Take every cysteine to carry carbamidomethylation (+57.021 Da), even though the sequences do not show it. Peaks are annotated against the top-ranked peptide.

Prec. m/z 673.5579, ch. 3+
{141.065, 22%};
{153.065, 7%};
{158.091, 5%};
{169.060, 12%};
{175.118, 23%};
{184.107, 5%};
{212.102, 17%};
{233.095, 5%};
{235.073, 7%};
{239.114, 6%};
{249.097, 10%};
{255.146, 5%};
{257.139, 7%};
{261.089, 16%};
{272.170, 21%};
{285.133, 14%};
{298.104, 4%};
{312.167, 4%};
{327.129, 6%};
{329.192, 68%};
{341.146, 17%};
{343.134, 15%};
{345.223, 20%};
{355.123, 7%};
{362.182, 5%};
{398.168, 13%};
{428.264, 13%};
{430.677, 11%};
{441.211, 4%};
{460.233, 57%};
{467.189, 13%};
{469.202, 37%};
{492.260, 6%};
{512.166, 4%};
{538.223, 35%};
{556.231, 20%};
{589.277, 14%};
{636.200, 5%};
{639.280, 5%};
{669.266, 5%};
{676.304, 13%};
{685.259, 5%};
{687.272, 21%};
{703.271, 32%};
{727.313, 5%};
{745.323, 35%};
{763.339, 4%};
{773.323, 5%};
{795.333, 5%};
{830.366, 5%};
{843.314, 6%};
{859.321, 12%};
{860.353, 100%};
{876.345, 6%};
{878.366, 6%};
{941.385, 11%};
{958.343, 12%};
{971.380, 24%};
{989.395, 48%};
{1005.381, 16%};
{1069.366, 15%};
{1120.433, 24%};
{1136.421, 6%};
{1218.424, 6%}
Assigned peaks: y1 (175.118), y2 (272.170), y3 (329.192), y4 (460.233), y5 (589.277), y6 (676.304), y7 (843.314), y8 (958.343), y10 (1218.424), y1-NH3 (158.091), y2-NH3 (255.146), y3-NH3 (312.167), y7-H3PO4 (745.323), y8-H3PO4 (860.353), y8-H3PO4++ (430.677), y9-H3PO4 (989.395), y9-H2O (1069.366), y10-H3PO4 (1120.433), b2-H3PO4 (141.065), b3-H3PO4 (212.102), b4-H3PO4 (341.146), b5-H3PO4 (398.168), b6-H3PO4 (469.202), b7-H3PO4 (556.231), b7-H2O (636.200), b8-H3PO4 (703.271), ME-CO internal (233.095), SM(ox) internal (235.073), ME internal (261.089)
Interpretation: AS(ph)AEGASM(ox)MEDS(ph)SEMGPR (prob. 85%); or AS(ph)AEGASMM(ox)EDS(ph)SEMGPR (prob. 10%)
PTMs: phosphorylation on S2, oxidation on M8 and phosphorylation on S12; Chemical formula: C70H117N21O38P2S3; Calculated monoisotopic mass: 2017.6506 Da; Error: +0.6 ppm; Bonds covered: 9 of 17; Observed mass: 2017.652 Da; Stretches of unproven order: A1-M8, M9-E10

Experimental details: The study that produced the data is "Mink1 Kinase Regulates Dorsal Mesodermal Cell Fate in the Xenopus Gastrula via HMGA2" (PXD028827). Material from Xenopus tropicalis was analysed. Sample conditions: material: whole embryo lysate, soluble fraction; genotype: mink1 crispant; treatment: Cas9 with mink1 sgRNA injection; time: stage 10. Instrument of acquisition: LTQ Orbitrap Elite.